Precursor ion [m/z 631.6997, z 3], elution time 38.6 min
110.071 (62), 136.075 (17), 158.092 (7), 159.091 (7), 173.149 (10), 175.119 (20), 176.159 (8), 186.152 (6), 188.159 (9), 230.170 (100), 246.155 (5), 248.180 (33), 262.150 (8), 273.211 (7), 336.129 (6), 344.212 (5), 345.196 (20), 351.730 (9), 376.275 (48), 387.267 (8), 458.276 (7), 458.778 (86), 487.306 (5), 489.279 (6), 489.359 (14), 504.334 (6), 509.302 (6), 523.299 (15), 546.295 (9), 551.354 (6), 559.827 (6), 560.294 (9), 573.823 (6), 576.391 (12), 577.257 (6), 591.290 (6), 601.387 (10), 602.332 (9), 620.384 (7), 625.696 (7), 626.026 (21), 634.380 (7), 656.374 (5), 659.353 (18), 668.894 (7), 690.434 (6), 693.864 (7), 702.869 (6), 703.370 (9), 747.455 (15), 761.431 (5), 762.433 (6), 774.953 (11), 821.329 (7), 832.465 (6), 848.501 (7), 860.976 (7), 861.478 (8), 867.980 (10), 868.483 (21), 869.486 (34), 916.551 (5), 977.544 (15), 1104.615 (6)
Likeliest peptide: (tmt)-DK(tmt)VDETGNSLK(tmt)
Est. probability: 0.99
Lower-ranked matches: nothing close
Formula: C73[13C]12H144N17[15N]3O27
Error: -2.7 ppm
Share of listed intensity explained: 51%
Bonds covered: 9 of 10
Protein match: DNA topoisomerase 2-alpha (Top2a, Q01320)
Organism: Mus musculus
Measured neutral mass: 1892.077 Da
Order not fixed by the main ion series: V3-D4
Peaks accounted for:
110.071 62 none
136.075 17 none
158.092 7 none
159.091 7 none
173.149 10 none
175.119 20 none
176.159 8 none
186.152 6 none
188.159 9 none
230.170 100 whole tag
246.155 5 none
248.180 33 none
262.150 8 none
273.211 7 none
336.129 6 none
344.212 5 none
345.196 20 b1
351.730 9 b2++
376.275 48 y1
387.267 8 none
458.276 7 none
458.778 86 b4++
487.306 5 none
489.279 6 y7++
489.359 14 y2
504.334 6 none
509.302 6 none
523.299 15 b5++
546.295 9 none
551.354 6 none
559.827 6 none
560.294 9 none
573.823 6 b6++
576.391 12 y3
577.257 6 none
591.290 6 none
601.387 10 none
602.332 9 b7++
620.384 7 none
625.696 7 p-H2O+++
626.026 21 p-NH3+++
634.380 7 none
656.374 5 none
659.353 18 b8++
668.894 7 none
690.434 6 y4
693.864 7 b9-H2O++
702.869 6 b9++
703.370 9 b9++ iso1
747.455 15 y5
761.431 5 none
762.433 6 none
774.953 11 y10++
821.329 7 none
832.465 6 none
848.501 7 y6
860.976 7 none
861.478 8 none
867.980 10 none
868.483 21 none
869.486 34 none
916.551 5 b4
977.544 15 y7
1104.615 6 none

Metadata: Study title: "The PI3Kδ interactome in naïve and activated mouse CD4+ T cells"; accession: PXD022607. This one is from Mus musculus. The sample: material: CD4+ T cell blasts; extract: streptavidin affinity purification; mixed: p110δ-AviTag vs control pull-down, unstimulated vs TCR-stimulated. The peptides result from digestion with trypsin. Data were collected with HCD fragmentation on Q Exactive Plus.